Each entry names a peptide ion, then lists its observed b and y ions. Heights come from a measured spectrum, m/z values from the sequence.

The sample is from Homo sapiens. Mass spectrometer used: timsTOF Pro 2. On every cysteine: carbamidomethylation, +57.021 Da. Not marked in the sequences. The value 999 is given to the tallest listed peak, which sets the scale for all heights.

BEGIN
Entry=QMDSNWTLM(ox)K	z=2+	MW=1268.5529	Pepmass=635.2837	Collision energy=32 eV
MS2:
407.23 : 656 (y3) | 508.28 : 607 (y4) | 694.36 : 617 (y5) | 808.40 : 450 (y6) | 863.34 : 372 (b7) |
895.43 : 470 (y7) | 976.42 : 362 (b8) | 1010.46 : 588 (y8) | 1123.45 : 999 (b9) | 1141.50 : 108 (y9)
END

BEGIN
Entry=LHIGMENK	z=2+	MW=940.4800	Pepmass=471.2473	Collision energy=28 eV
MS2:
251.15 : 468 (b2) | 364.23 : 517 (b3) | 578.26 : 587 (y5) | 681.34 : 517 (b6) | 691.34 : 999 (y6) |
795.38 : 405 (b7) | 828.40 : 594 (y7)
END

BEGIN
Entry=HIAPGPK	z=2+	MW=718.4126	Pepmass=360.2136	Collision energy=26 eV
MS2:
244.17 : 267 (y2) | 251.15 : 486 (b2) | 301.19 : 215 (y3) | 322.19 : 517 (b3) | 398.24 : 999 (y4) |
469.28 : 350 (y5) | 476.26 : 355 (b5) | 582.36 : 337 (y6)
END

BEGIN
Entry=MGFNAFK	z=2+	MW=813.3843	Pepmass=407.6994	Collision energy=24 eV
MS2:
365.22 : 162 (y3) | 450.18 : 64 (b4) | 479.26 : 369 (y4) | 521.22 : 140 (b5) | 626.33 : 89 (y5) |
683.35 : 999 (y6)
END

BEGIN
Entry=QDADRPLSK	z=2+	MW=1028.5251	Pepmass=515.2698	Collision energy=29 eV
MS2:
234.14 : 296 (y2) | 244.09 : 393 (b2) | 347.23 : 338 (y3) | 430.16 : 427 (b4) | 444.28 : 351 (y4) |
586.26 : 324 (b5) | 600.38 : 282 (y5) | 683.31 : 489 (b6) | 715.41 : 393 (y6) | 786.45 : 489 (y7) |
796.39 : 179 (b7) | 883.43 : 158 (b8) | 901.47 : 999 (y8)
END

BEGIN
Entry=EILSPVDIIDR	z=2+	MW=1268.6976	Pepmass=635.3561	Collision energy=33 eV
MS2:
243.13 : 402 (b2) | 356.22 : 122 (b3) | 403.23 : 74 (y3) | 443.25 : 159 (b4) | 516.31 : 102 (y4) |
540.30 : 69 (b5) | 631.34 : 169 (y5) | 639.37 : 59 (b6) | 730.41 : 66 (y6) | 827.46 : 999 (y7) |
914.49 : 664 (y8) | 980.57 : 35 (b9) | 1027.58 : 304 (y9)
END

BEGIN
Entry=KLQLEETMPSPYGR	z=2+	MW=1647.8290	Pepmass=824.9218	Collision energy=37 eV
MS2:
492.26 : 630 (y4) | 612.37 : 999 (b5) | 676.34 : 274 (y6) | 741.41 : 963 (b6) | 807.38 : 119 (y7) |
842.46 : 119 (b7) | 908.43 : 738 (y8) | 973.50 : 547 (b8) | 1037.47 : 511 (y9) | 1279.60 : 131 (y11)
END

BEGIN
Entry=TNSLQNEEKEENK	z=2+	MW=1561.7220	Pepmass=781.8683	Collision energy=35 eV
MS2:
303.13 : 799 (b3) | 519.24 : 749 (y4) | 544.27 : 662 (b5) | 647.34 : 737 (y5) | 776.38 : 999 (y6) |
787.36 : 462 (b7) | 905.42 : 649 (y7) | 1019.46 : 262 (y8) | 1147.52 : 275 (y9) | 1173.54 : 599 (b10) |
1260.61 : 999 (y10) | 1347.64 : 137 (y11)
END